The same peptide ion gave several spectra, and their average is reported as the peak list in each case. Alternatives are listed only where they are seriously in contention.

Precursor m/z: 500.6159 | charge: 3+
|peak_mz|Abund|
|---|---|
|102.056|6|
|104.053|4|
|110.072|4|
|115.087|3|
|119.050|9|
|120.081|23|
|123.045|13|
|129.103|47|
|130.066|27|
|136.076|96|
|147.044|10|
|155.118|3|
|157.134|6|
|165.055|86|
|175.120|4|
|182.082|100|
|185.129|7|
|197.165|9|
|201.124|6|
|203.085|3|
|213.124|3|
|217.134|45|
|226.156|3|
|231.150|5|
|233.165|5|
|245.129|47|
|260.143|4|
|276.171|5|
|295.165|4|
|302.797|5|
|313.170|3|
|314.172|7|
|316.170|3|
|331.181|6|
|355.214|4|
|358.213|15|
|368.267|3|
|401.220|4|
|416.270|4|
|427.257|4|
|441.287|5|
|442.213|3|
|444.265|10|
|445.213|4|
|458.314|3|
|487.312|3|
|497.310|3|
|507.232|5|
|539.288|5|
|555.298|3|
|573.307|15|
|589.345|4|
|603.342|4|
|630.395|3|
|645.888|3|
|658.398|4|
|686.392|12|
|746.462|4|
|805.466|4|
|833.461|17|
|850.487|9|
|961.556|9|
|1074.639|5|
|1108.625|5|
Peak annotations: 182.082 [y1]; 295.165 [y2]; 539.288 [y4]; 260.143 [b2]; 331.181 [b3]; 444.265 [b4]; 573.307 [b5]; 686.392 [b6]; 833.461 [b7]; 961.556 [b8]; 603.342 [b10 2+]; 313.170 [b3-H2O]; 555.298 [b5-H2O]; 416.270 [a4]; 658.398 [a6]; 805.466 [a7]; 157.134 [internal AL-CO]; 185.129 [internal AL]; 203.085 [internal MA]; 217.134 [internal PF-CO]; 226.156 [internal KP]; 245.129 [internal PF]; 276.171 [internal FK]; 314.172 [internal ALE]; 316.170 [internal MAL]; 358.213 [internal PFI]; 427.257 [internal ALEL]; 445.213 [internal MALE]; 102.056 [imm E]; 104.053 [imm M]; 120.081 [imm F]; 136.076 [imm Y]
Candidates, best first:
#1 KMALELFKPFIY | 99%
Elemental formula: C75H114N14O16S
Bond coverage: 9 of 11
From protein: DNA-directed RNA polymerase subunit beta' (rpoC, P0A8T7)
Protein positions: 371-382
Order taken from the database: K1-M2, P9-F10

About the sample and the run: The sample was sourced from Escherichia coli. Fragmentation mode: HCD.